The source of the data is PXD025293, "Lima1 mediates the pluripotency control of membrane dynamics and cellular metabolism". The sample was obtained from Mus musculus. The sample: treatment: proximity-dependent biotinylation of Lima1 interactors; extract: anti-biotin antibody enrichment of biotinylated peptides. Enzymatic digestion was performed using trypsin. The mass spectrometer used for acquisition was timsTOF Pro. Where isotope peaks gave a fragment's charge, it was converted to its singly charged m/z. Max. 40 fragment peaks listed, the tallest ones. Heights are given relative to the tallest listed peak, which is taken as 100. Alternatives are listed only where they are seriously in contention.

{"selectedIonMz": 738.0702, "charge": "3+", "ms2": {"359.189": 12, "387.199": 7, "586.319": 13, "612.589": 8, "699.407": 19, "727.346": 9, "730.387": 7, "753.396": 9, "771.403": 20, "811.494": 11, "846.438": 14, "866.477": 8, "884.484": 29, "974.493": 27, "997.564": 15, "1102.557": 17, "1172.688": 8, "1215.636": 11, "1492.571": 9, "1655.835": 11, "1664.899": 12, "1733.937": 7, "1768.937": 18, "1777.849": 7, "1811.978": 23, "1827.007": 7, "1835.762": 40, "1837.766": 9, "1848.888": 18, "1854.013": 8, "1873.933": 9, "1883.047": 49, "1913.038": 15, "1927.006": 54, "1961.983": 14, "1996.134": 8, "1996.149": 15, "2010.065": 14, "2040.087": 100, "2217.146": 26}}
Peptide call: WLSPSSILLLQQM(ox)LQVDPK
Posterior probability: 0.99
Formula: C101H166N24O29S
Calculated mass: 2211.1973 Da
Precursor error: -3.9 ppm
Intensity explained: 31%
Bonds covered: 11 of 18
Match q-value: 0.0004
Protein match: Maternal embryonic leucine zipper kinase (Melk, Q61846)
Position in protein: 231-249
Precursor neutral mass: 2211.189 Da
Annotated peaks: [(884.484, "b8"), (974.493, "y8"), (771.403, "b7"), (699.407, "y6"), (1102.557, "y9"), (997.564, "b9"), (1913.038, "y17"), (846.438, "y7"), (586.319, "y5"), (359.189, "y3"), (1215.636, "y10"), (753.396, "b7-H2O"), (866.477, "b8-H2O"), (1854.013, "b16"), (387.199, "b3")]